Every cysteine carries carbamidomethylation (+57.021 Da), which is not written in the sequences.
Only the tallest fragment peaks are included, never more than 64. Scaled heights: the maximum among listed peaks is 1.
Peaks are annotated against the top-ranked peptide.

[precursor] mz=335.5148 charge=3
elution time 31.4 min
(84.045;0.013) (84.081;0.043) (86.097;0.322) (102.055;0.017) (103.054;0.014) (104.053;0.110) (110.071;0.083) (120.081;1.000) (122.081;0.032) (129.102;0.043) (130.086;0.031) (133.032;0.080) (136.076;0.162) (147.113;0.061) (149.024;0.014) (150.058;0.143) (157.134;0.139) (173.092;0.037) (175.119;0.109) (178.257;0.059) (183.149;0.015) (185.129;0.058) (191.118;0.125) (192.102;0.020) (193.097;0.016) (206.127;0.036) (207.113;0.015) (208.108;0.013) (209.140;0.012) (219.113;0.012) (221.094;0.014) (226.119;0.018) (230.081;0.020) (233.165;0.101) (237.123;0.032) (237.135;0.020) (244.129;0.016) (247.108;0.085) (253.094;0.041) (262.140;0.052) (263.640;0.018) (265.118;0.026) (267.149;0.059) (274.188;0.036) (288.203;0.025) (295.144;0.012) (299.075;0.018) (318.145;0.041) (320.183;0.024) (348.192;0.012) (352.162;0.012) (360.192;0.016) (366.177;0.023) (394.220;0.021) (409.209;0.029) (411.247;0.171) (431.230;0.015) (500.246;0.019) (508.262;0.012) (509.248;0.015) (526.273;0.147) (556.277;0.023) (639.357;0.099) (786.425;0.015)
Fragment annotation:
175.12,y1
274.19,y2
411.25,y3
206.13,y3²⁺
526.27,y4
263.64,y4²⁺
639.36,y5
320.18,y5²⁺
786.43,y6
219.11,b2
366.18,b3
394.22,y3-NH3
508.26,y4-H2O
509.25,y4-NH3
191.12,a2
209.14,int HV-CO
237.14,int HV
253.09,int DH
267.15,int FF-CO
295.14,int FF
352.16,int DHV
86.10,imm. L/I
110.07,imm. H
120.08,imm. F
Likeliest peptide: AFFLDHVR
Confidence in the match: 99%
Share of listed intensity explained: 59%
Cleavages seen: 6 of 7
From protein: Unconventional myosin-Ic (MYO1C, O00159)
Residues: 806-813
Species: Homo sapiens
Observed mass: 1003.523 Da
Cleavage: one end was not made by the enzyme

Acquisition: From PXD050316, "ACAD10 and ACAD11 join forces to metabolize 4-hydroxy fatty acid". organism=Homo sapiens. Sample details: material: cell lysate affinity pull-down; extract: anti-HA pull-down. Peptides were generated by digestion with trypsin. Acquisition: HCD on Orbitrap Fusion Lumos.